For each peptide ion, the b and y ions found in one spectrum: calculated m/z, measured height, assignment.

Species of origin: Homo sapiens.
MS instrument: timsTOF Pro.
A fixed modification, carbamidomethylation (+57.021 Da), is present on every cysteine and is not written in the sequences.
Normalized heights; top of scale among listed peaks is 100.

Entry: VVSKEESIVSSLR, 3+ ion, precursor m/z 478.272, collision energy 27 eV
[
picco 288.2030: 37 y(2)
picco 375.2350: 37 y(3)
picco 380.1978: 37 b(7)(2+)
picco 462.2671: 100 y(4)
picco 543.3137: 30 b(5)
picco 561.3355: 82 y(5)
picco 574.3195: 92 y(10)(2+)
picco 617.8355: 78 y(11)(2+)
picco 667.3698: 62 y(12)(2+)
picco 672.3563: 64 b(6)
picco 674.4196: 39 y(6)
picco 759.3883: 50 b(7)
picco 761.4516: 20 y(7)
picco 872.4724: 21 b(8)
picco 890.4942: 51 y(8)
picco 1019.5367: 24 y(9)
]

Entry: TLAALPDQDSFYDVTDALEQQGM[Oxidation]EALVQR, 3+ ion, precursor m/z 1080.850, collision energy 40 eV
[
picco 215.1390: 9 b(2)
picco 286.1761: 45 b(3)
picco 303.1775: 68 y(2)
picco 357.2133: 100 b(4)
picco 402.2459: 56 y(3)
picco 470.2973: 37 b(5)
picco 515.3300: 49 y(4)
picco 586.3671: 78 y(5)
picco 588.2955: 68 y(10)(2+)
picco 715.4097: 22 y(6)
picco 744.8774: 40 y(13)(2+)
picco 919.4666: 12 y(8)
picco 1012.4946: 9 b(10)
picco 1047.5251: 32 y(9)
picco 1158.5443: 21 y(20)(2+)
picco 1159.5630: 9 b(11)
picco 1175.5837: 11 y(10)
picco 1322.6263: 30 b(12)
picco 1386.1268: 18 y(24)(2+)
picco 1536.7217: 50 b(14)
picco 1704.8221: 25 y(15)
]

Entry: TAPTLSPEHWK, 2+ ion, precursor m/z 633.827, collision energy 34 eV
[
picco 333.1921: 52 y(2)
picco 470.2510: 82 y(3)
picco 571.3086: 31 b(6)
picco 599.2936: 36 y(4)
picco 696.3464: 100 y(5)
picco 783.3784: 78 y(6)
picco 896.4625: 47 y(7)
picco 997.5101: 38 y(8)
picco 1094.5629: 6 y(9)
picco 1165.6000: 12 y(10)
]

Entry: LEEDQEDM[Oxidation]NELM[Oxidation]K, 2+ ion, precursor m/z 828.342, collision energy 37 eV
[
picco 243.1339: 82 b(2)
picco 294.1482: 100 y(2)
picco 372.1765: 42 b(3)
picco 407.2323: 50 y(3)
picco 487.2035: 93 b(4)
picco 536.2748: 35 y(4)
picco 615.2620: 56 b(5)
picco 650.3178: 46 y(5)
picco 744.3046: 50 b(6)
picco 797.3532: 24 y(6)
picco 859.3316: 28 b(7)
picco 912.3801: 50 y(7)
picco 1006.3670: 28 b(8)
picco 1041.4227: 75 y(8)
picco 1120.4099: 12 b(9)
picco 1169.4813: 18 y(9)
picco 1249.4525: 37 b(10)
picco 1284.5083: 30 y(10)
picco 1362.5366: 10 b(11)
picco 1413.5508: 26 y(11)
picco 1509.5720: 39 b(12)
]

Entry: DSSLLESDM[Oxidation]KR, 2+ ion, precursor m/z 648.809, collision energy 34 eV
[
picco 203.0663: 89 b(2)
picco 290.0983: 58 b(3)
picco 303.2139: 23 y(2)
picco 403.1823: 72 b(4)
picco 450.2493: 60 y(3)
picco 516.2664: 40 b(5)
picco 565.2762: 30 y(4)
picco 645.3090: 51 b(6)
picco 652.3083: 64 y(5)
picco 732.3410: 24 b(7)
picco 781.3509: 74 y(6)
picco 847.3680: 54 b(8)
picco 894.4349: 100 y(7)
picco 1007.5190: 76 y(8)
picco 1094.5510: 11 y(9)
]

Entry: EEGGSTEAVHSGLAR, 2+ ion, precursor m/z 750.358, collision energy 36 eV
[
picco 416.2616: 55 y(4)
picco 503.2936: 100 y(5)
picco 640.3525: 67 y(6)
picco 739.4210: 44 y(7)
picco 761.2948: 50 b(8)
picco 810.4581: 30 y(8)
picco 939.5007: 51 y(9)
]

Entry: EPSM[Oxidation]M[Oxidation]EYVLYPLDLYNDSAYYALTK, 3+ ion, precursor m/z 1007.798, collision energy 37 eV
[
picco 248.1605: 95 y(2)
picco 298.1761: 50 y(5)(2+)
picco 361.2445: 29 y(3)
picco 432.2816: 78 y(4)
picco 595.3450: 50 y(5)
picco 608.2054: 15 b(5)
picco 654.8090: 67 y(11)(2+)
picco 737.2480: 20 b(6)
picco 758.4083: 67 y(6)
picco 829.4454: 9 y(7)
picco 873.9329: 100 y(15)(2+)
picco 900.3114: 34 b(7)
picco 916.4775: 35 y(8)
picco 955.4645: 49 y(16)(2+)
picco 999.3798: 47 b(8)
picco 1031.5044: 51 y(9)
picco 1061.5408: 55 y(18)(2+)
picco 1112.4639: 20 b(9)
picco 1145.5474: 77 y(10)
picco 1275.5272: 37 b(10)
picco 1308.6107: 45 y(11)
picco 1600.6909: 38 b(13)
picco 1649.8058: 31 y(14)
]